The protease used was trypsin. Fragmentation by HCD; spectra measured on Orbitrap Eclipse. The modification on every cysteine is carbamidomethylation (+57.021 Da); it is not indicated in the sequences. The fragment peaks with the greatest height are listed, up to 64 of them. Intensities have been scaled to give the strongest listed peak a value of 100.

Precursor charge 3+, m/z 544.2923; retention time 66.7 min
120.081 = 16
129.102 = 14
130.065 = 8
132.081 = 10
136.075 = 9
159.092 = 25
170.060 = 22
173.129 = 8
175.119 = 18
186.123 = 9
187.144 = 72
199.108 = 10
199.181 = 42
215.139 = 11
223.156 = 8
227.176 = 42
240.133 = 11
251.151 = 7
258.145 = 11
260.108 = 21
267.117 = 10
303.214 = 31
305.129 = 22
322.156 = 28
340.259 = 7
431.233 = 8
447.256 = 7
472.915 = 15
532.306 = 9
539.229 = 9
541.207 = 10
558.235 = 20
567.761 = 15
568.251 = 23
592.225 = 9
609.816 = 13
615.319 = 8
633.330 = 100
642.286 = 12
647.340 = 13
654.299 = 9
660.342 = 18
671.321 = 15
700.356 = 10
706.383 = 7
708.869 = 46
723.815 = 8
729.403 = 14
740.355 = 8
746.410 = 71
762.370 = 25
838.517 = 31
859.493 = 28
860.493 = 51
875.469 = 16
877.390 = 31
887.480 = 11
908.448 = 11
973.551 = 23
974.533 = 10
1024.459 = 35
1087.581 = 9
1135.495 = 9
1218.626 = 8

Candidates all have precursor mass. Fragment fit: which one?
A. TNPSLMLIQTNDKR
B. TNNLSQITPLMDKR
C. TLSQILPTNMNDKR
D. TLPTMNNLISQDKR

D

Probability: 0.99
What each peak is: y1 (175.119), a2 (187.144), b2 (215.139), y2 (303.214), y12^3 (472.915), internal-PTMNN (558.235), y10^2 (609.816), y5-18 (615.319), y5 (633.330), y11^2 (660.342), internal-PTMNNL (671.321), y12-17^2 (700.356), y12^2 (708.869), y6 (746.410), y7 (859.493), y8 (973.551), y9 (1087.581), y10 (1218.626)
Likely also present: WYMQFDDDEKQK, 3+, precursor 544.91. Ions: y4 (532.306), y5 (647.340), y7 (877.390), y8 (1024.459)